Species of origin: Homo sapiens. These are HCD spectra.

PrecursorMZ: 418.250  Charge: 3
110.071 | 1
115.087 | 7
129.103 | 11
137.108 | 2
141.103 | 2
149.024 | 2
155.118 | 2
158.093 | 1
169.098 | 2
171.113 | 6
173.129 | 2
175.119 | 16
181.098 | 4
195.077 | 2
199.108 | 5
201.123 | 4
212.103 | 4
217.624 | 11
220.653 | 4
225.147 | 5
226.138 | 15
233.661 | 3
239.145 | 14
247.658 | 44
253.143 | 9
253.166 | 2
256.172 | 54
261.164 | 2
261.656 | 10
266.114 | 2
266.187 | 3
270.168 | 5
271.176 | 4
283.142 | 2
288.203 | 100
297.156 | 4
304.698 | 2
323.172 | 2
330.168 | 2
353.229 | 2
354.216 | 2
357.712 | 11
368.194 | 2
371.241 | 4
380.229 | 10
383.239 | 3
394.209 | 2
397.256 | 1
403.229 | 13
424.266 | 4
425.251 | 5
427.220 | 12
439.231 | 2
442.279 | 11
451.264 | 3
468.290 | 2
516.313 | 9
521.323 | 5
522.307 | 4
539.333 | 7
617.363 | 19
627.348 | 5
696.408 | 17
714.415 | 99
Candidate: KKNPAPTIDIR (confidence 99%)
Bond coverage: 9 of 10
Explained peaks: [(129.10, "b2 2+"), (141.10, "PA-CO internal"), (158.09, "y1-NH3"), (169.10, "PA internal"), (171.11, "PT-CO internal"), (175.12, "y1"), (181.10, "PT-H2O internal"), (199.11, "PT internal"), (212.10, "NP internal"), (226.14, "b4-NH3 2+"), (261.16, "b5-H2O 2+"), (261.66, "b5-NH3 2+"), (270.17, "b5 2+"), (271.18, "y2-NH3"), (283.14, "NPA internal"), (288.20, "y2"), (330.17, "TID internal"), (353.23, "b3-H2O"), (354.22, "b3-NH3"), (357.71, "y6 2+"), (371.24, "b3"), (403.23, "y3"), (427.22, "PTID internal"), (451.26, "b4-NH3"), (468.29, "b4"), (516.31, "y4"), (521.32, "b5-H2O"), (522.31, "b5-NH3"), (539.33, "b5"), (617.36, "y5"), (696.41, "y6-H2O"), (714.42, "y6")]